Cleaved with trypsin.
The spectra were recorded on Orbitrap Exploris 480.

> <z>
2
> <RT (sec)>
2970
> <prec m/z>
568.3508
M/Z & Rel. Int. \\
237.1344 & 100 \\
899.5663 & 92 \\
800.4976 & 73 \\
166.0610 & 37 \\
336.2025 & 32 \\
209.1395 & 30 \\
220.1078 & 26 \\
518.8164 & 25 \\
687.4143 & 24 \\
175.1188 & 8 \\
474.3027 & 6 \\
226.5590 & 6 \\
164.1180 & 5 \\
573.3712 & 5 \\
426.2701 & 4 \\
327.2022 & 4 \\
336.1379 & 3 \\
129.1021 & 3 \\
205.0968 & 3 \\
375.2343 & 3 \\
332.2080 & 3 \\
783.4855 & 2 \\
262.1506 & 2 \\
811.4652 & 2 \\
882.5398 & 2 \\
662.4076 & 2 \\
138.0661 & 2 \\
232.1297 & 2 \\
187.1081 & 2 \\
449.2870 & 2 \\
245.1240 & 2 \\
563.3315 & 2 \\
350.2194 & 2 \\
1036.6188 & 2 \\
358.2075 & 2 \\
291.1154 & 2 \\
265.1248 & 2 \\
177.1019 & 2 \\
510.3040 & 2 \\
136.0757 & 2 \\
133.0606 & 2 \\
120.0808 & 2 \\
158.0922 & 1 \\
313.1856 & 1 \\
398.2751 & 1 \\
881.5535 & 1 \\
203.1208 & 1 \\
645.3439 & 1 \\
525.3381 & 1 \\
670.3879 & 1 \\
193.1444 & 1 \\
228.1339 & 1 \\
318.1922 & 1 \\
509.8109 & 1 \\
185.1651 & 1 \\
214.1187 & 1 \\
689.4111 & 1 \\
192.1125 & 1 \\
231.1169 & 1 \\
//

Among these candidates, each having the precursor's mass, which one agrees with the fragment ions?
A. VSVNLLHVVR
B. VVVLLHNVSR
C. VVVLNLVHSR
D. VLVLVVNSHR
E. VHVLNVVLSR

Choose E, VHVLNVVLSR. For the b and y ions, the match counts are 4 for A, 4 for B, 5 for C, 3 for D and 14 for E.

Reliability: 0.99
Annotation: [(158.0922, "y1-NH3"), (175.1188, "y1"), (209.1395, "a2"), (214.1187, "internal-NV"), (228.1339, "internal-LN"), (237.1344, "b2"), (245.1240, "y2-NH3"), (262.1506, "y2"), (313.1856, "internal-NVV"), (318.1922, "b3-H2O"), (327.2022, "internal-VLN"), (336.2025, "b3"), (350.2194, "internal-HVL"), (358.2075, "y3-NH3"), (375.2343, "y3"), (426.2701, "internal-VLNV"), (449.2870, "b4"), (474.3027, "y4"), (509.8109, "y9-H2O^2"), (510.3040, "y9-NH3^2"), (518.8164, "y9^2"), (563.3315, "b5"), (573.3712, "y5"), (670.3879, "y6-NH3"), (687.4143, "y6"), (800.4976, "y7"), (881.5535, "y8-H2O"), (882.5398, "y8-NH3"), (899.5663, "y8"), (1036.6188, "y9")]